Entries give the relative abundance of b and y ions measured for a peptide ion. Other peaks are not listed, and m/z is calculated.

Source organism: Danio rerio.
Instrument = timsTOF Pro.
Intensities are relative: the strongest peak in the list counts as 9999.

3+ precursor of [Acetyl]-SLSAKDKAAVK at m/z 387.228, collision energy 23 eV
(246.181,7880) (y2)
(317.218,4848) (y3)
(330.166,4848) (b3)
(380.240,7880) (y7++)
(388.255,2221) (y4)
(415.758,4646) (y8++)
(459.274,9999) (y9++)
(515.816,4040) (y10++)
(516.350,2524) (y5)
(631.377,1111) (y6)
(759.472,1010) (y7)

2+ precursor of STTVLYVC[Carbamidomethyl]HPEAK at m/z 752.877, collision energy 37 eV
(290.135,9999) (b3)
(347.193,3506) (y3)
(389.203,6235) (b4)
(444.245,5454) (y4)
(502.287,8700) (b5)
(581.304,2597) (y5)
(741.335,6362) (y6)
(764.419,2856) (b7)
(840.403,4284) (y7)
(924.450,6884) (b8)
(1003.467,3506) (y8)
(1061.508,1169) (b9)
(1116.551,1169) (y9)

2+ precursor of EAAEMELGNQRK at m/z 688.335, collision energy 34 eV
(201.087,4428) (b2)
(272.124,6176) (b3)
(303.214,2751) (y2)
(401.167,3557) (b4)
(431.272,738) (y3)
(532.207,8793) (b5)
(545.315,4631) (y4)
(602.337,9999) (y5)
(661.250,2885) (b6)
(715.421,6445) (y6)
(774.334,738) (b7)
(844.464,1811) (y7)
(975.504,2416) (y8)
(1104.547,2885) (y9)
(1175.584,671) (y10)
(1229.558,2617) (b11)